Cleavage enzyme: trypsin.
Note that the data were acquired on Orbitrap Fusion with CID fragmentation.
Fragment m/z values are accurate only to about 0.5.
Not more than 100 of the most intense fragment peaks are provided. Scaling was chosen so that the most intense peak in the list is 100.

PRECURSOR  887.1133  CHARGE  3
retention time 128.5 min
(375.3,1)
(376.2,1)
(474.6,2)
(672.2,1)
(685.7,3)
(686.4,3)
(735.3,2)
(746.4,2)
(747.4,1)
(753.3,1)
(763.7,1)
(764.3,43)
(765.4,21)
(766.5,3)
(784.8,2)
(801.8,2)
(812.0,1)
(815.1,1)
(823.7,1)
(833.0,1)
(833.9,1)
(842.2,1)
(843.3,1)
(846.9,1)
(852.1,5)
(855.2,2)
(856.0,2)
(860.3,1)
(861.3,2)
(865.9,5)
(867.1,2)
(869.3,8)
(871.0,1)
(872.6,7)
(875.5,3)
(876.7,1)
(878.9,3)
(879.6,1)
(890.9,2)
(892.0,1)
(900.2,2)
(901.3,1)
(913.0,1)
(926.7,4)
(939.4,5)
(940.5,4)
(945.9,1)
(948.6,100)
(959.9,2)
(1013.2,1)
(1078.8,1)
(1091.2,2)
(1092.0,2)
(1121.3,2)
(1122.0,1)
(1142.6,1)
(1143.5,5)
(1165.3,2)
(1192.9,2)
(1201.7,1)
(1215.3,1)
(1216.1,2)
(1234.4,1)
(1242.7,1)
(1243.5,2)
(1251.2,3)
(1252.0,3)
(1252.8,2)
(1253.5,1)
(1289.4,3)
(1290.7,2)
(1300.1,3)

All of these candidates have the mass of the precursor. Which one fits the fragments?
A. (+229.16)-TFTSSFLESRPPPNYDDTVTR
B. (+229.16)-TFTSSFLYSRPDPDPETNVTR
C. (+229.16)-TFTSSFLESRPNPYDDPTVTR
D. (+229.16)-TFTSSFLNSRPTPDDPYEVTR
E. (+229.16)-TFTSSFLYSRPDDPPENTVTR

D
b and y ions with a match: 11 for A, 11 for B, 10 for C, 20 for D and 12 for E.

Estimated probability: 0.99
Annotated peaks: 948.6 -> b15^2, 764.3 -> y6, 765.4 -> y6 isotope, 939.4 -> b15-18^2, 1289.4 -> y11, 685.7 -> b10^2, 861.3 -> y7-18, 1192.9 -> b19^2, 784.8 -> b12^2